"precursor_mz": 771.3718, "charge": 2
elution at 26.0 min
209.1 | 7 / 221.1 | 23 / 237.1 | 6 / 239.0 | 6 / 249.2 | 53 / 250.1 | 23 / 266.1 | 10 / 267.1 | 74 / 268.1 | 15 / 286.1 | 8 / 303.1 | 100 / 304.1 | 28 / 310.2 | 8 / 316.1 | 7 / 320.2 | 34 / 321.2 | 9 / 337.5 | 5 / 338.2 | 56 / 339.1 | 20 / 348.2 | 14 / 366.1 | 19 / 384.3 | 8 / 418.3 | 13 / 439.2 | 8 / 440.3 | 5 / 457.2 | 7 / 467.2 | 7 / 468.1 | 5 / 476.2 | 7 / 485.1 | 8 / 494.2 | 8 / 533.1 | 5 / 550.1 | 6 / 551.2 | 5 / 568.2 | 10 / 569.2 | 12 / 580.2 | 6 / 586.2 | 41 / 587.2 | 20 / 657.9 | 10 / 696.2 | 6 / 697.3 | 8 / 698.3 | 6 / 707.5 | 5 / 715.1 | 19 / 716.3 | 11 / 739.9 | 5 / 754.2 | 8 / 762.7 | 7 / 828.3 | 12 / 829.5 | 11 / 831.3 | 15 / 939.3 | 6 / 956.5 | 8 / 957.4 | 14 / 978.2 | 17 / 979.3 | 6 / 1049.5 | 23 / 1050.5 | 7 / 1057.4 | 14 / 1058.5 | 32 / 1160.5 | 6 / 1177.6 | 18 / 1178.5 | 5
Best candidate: EHAFTQIEPADQR (confident)
Mods: none | Molecular formula: C66H100N20O23 | Precursor mass error: +1.3 ppm | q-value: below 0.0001 | Protein's organism: Bacillus subtilis | Observed mass: 1540.729 Da | Stretches of unproven order: E1-H2, T5-Q6, E8-A10, Q12-R13
Interpreted peaks:
- a2, 239.0
- b2-H2O, 249.2
- b2, 267.1
- y2-NH3, 286.1
- y2, 303.1
- b3-H2O, 320.2
- b3, 338.2
- y3, 418.3
- a4, 457.2
- b4-H2O, 467.2
- b4, 485.1
- b5-H2O or y5-H2O, 568.2
- y5-NH3 or b5-NH3, 569.2
- y5 or b5, 586.2
- b6-H2O, 696.2
- y6, 715.1
- y6 13C, 716.3
- y7, 828.3
- y9, 1057.4

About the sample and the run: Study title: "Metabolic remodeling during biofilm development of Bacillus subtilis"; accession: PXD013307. Sample species: Bacillus subtilis subsp. subtilis NCIB 3610 = ATCC 6051 = DSM 10. Enzyme: trypsin. Precursor fragmentation: HCD. Fragments were measured at unit resolution, so match them within 0.5 m/z.